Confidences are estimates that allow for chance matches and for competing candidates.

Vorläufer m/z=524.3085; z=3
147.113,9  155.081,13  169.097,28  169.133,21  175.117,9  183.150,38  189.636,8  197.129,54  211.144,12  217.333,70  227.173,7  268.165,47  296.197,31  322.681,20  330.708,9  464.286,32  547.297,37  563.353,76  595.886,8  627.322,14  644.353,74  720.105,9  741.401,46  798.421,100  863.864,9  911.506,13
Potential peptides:
1. PVVPAVPIGPPPAGFR - confident
Modifications: none | Elemental formula: C76H119N19O17 | Bonds covered: 10 of 15 | Protein: Pyruvate carboxylase, mitochondrial (PC, P11498) | Taxon: Homo sapiens | Specificity: one end was not made by the enzyme | Order taken from the database: P1-V2, P4-A5, P12-F15
Annotation: 175.12 -> y(1), 547.30 -> y(5), 644.35 -> y(6), 322.68 -> y(6)^2, 741.40 -> y(7), 798.42 -> y(8), 911.51 -> y(9), 197.13 -> b(2), 296.20 -> b(3), 464.29 -> b(5), 563.35 -> b(6), 627.32 -> y(6)-NH3, 169.13 -> a(2), 155.08 -> internal-GP, 169.10 -> internal-PA, 183.15 -> internal-PI-CO, 211.14 -> internal-PI, 268.17 -> internal-VPA

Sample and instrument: Biological source: Homo sapiens. Sample conditions: material: cells; extract: streptavidin pull-down of biotinylated proteins. Digestion of the proteins employed trypsin. Recorded on Q Exactive HF. Multiply charged fragments may be listed at their singly charged m/z, since the data were charge-deconvoluted.